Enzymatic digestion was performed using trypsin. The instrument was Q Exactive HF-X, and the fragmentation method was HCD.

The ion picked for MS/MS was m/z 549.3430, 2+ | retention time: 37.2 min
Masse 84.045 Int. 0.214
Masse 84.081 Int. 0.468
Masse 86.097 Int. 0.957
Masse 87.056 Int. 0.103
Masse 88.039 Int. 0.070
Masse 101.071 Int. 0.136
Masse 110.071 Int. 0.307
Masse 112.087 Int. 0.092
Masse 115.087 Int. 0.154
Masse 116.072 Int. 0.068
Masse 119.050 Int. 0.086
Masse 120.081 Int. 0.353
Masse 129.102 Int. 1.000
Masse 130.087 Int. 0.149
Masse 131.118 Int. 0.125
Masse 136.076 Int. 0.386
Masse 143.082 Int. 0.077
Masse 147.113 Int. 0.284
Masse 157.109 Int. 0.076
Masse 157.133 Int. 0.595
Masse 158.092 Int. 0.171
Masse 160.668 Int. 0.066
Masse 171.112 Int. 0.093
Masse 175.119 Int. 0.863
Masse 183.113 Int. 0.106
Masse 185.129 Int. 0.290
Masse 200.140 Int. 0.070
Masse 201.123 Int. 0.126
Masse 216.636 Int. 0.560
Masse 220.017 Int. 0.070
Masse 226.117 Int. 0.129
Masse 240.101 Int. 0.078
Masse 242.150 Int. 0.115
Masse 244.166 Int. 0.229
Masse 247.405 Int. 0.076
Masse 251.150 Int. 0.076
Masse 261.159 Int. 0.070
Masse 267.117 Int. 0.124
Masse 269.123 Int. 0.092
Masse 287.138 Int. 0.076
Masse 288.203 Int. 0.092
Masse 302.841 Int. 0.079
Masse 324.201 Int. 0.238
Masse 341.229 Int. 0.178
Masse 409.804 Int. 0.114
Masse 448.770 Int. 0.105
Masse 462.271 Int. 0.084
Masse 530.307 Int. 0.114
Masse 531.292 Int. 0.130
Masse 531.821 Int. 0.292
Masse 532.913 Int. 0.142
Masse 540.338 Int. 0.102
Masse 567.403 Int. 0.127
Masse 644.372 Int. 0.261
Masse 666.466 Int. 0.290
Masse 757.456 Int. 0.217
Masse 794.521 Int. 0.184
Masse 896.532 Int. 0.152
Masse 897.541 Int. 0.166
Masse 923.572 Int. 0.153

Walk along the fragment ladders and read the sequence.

The precursor m/z of 549.3430 at charge 2+ translates to a neutral mass of 1096.671 Da.

y series, C-terminal end first, starting from the mass of water plus a proton (19.018):
y1 175.119: +156.101 = R
y 531.292: +356.173 = a stretch of undetermined residues
y 644.372: +113.080 = L/I
y 757.456: +113.084 = L/I
Delta mass, final y ion to intact peptide (MH+): 340.22 = a stretch of undetermined residues

The b ions, taken from the N-terminus, build up from a proton (1.007):
b2 185.129: +184.122 = possibly A + L/I
b3 341.229: +156.100 = R
b5 567.403: +226.174 = tentatively L/I + L/I
b6 666.466: +99.063 = V
b7 794.521: +128.055 = Q
b8 923.572: +129.051 = E
Going from the last b ion to the whole peptide (MH+ minus water): 156.10 = R

That gives [gap 184.122]RLLVQER; these steps do not settle the rest. Mass does not tell L from I, so L stands for either.

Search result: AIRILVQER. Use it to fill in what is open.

184.122 Da is AI, whose residues add up to 184.121.
The peptide's calculated mass is 1096.672 Da.

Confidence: very high, 99%
Assignments: {"84.05": "immonium E-H2O", "86.10": "immonium L/I", "101.07": "immonium Q", "112.09": "immonium R-NH3", "157.11": "y1-H2O", "157.13": "a2", "158.09": "y1-NH3", "175.12": "y1", "185.13": "b2", "287.14": "y2-NH3", "324.20": "b3-NH3", "341.23": "b3", "448.77": "y7-NH3 2+", "531.29": "y4", "540.34": "parent-H2O 2+", "567.40": "b5", "644.37": "y5", "666.47": "b6", "757.46": "y6", "794.52": "b7", "896.53": "y7-NH3", "897.54": "y7-NH3 13C", "923.57": "b8"}